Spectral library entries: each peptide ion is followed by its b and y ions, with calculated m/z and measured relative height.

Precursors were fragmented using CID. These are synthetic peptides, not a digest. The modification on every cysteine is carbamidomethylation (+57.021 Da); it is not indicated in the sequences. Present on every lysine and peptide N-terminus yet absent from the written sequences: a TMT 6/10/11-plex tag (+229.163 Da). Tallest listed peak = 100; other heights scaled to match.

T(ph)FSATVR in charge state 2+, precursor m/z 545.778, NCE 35
Masse 175.12, Int. 32 = y(1)
Masse 274.19, Int. 11 = y(2)
Masse 340.69, Int. 1 = y(6)^2
Masse 375.24, Int. 25 = y(3)
Masse 411.18, Int. 57 = b(1)
Masse 446.27, Int. 28 = y(4)
Masse 533.30, Int. 24 = y(5)
Masse 558.25, Int. 4 = b(2)
Masse 645.28, Int. 7 = b(3)
Masse 680.37, Int. 100 = y(6)
Masse 716.32, Int. 11 = b(4)
Masse 817.37, Int. 25 = b(5)
Masse 916.44, Int. 10 = b(6)

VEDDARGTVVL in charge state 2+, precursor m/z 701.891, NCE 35
Masse 329.24, Int. 6 = b(1)
Masse 458.28, Int. 16 = b(2)
Masse 486.75, Int. 2 = b(7)^2
Masse 537.27, Int. 8 = b(8)^2
Masse 537.77, Int. 2 = y(10)^2
Masse 573.31, Int. 38 = b(3)
Masse 586.81, Int. 18 = b(9)^2
Masse 636.34, Int. 40 = b(10)^2
Masse 644.41, Int. 7 = y(6)
Masse 715.45, Int. 100 = y(7)
Masse 759.37, Int. 4 = b(5)
Masse 830.47, Int. 29 = y(8)
Masse 915.47, Int. 2 = b(6)
Masse 945.50, Int. 6 = y(9)
Masse 1073.54, Int. 1 = b(8)
Masse 1074.54, Int. 10 = y(10)
Masse 1172.61, Int. 2 = b(9)

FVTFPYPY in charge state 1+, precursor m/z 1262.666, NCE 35
Masse 377.24, Int. 7 = b(1)
Masse 476.31, Int. 19 = b(2)
Masse 539.25, Int. 3 = y(4)
Masse 577.35, Int. 34 = b(3)
Masse 686.32, Int. 4 = y(5)
Masse 724.42, Int. 90 = b(4)
Masse 787.37, Int. 2 = y(6)
Masse 821.48, Int. 11 = b(5)
Masse 886.43, Int. 3 = y(7)
Masse 984.54, Int. 100 = b(6)
Masse 1081.59, Int. 5 = b(7)

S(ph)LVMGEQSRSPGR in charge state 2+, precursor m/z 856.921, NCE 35
Masse 329.19, Int. 8 = y(3)
Masse 397.17, Int. 2 = b(1)
Masse 416.23, Int. 5 = y(4)
Masse 487.24, Int. 3 = y(9)^2
Masse 510.25, Int. 1 = b(2)
Masse 572.33, Int. 5 = y(5)
Masse 602.30, Int. 2 = y(11)^2
Masse 609.32, Int. 7 = b(3)
Masse 649.31, Int. 1 = b(9)^2
Masse 658.84, Int. 7 = y(12)^2
Masse 659.36, Int. 20 = y(6)
Masse 692.83, Int. 2 = b(10)^2
Masse 740.36, Int. 7 = b(4)
Masse 741.35, Int. 6 = b(11)^2
Masse 787.42, Int. 100 = y(7)
Masse 797.38, Int. 7 = b(5)
Masse 916.46, Int. 4 = y(8)
Masse 926.43, Int. 5 = b(6)
Masse 973.48, Int. 5 = y(9)
Masse 1054.48, Int. 4 = b(7)
Masse 1104.52, Int. 7 = y(10)
Masse 1203.59, Int. 3 = y(11)
Masse 1297.62, Int. 3 = b(9)
Masse 1316.67, Int. 4 = y(12)
Masse 1384.65, Int. 3 = b(10)
Masse 1538.72, Int. 4 = b(12)

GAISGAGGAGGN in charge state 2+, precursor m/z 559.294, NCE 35
Masse 190.08, Int. 6 = y(2)
Masse 247.10, Int. 33 = y(3)
Masse 287.19, Int. 2 = b(1)
Masse 318.14, Int. 13 = y(4)
Masse 358.23, Int. 8 = b(2)
Masse 375.16, Int. 17 = y(5)
Masse 432.18, Int. 59 = y(6)
Masse 471.31, Int. 71 = b(3)
Masse 503.22, Int. 11 = y(7)
Masse 615.37, Int. 13 = b(5)
Masse 647.27, Int. 43 = y(9)
Masse 686.40, Int. 71 = b(6)
Masse 743.42, Int. 32 = b(7)
Masse 760.36, Int. 11 = y(10)
Masse 800.45, Int. 25 = b(8)
Masse 871.48, Int. 100 = b(9)
Masse 928.50, Int. 32 = b(10)
Masse 985.53, Int. 29 = b(11)